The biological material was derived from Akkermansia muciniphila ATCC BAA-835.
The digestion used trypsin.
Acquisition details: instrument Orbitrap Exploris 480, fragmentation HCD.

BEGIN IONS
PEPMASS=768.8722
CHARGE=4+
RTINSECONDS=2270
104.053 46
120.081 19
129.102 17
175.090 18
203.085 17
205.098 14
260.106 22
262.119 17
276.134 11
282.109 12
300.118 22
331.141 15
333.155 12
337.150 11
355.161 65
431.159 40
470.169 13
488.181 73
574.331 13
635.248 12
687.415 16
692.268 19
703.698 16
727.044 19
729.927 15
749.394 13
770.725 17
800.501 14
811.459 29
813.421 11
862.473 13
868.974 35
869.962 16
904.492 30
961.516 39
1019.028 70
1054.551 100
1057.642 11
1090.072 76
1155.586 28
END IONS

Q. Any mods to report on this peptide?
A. Yes. On the peptide: cyclisation to pyroglutamate on the N-terminus.

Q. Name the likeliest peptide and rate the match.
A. [-17.0265]-QSTMGFGAMAADNADYAAMKEKILEAARK, 99%

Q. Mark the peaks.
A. 1054.551 (y19++); 1090.072 (y20++); 488.181 (b5); 1019.028 (y18++); 104.053 (imm M); 431.159 (b4); 961.516 (y17++); 868.974 (y15++); 904.492 (y16++); 811.459 (y14++); 1155.586 (y21++); 300.118 (b3); 260.106 (internal GAM); 120.081 (imm F); 692.268 (b7); 727.044 (y20+++); 175.090 (internal AM-CO); 262.119 (internal GFG); 770.725 (y21+++); 203.085 (internal AM); 129.102 (y1-H2O); 687.415 (y6); 729.927 (y13++); 331.141 (internal GAMA); 205.098 (internal GF); 800.501 (y7); 470.169 (b5-H2O); 574.331 (y5); 635.248 (b6); 333.155 (internal GFGA); 282.109 (b3-H2O); 1057.642 (y9); 813.421 (y23+++); 276.134 (internal FGA)

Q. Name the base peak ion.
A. For m/z 1054.551, the assignment is y19++: the last 19 residues (ADNADYAAMKEKILEAARK), charge 2+.

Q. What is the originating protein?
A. ATPase AAA-2 domain protein (Amuc_0059, B2ULB6), residues 697 to 725.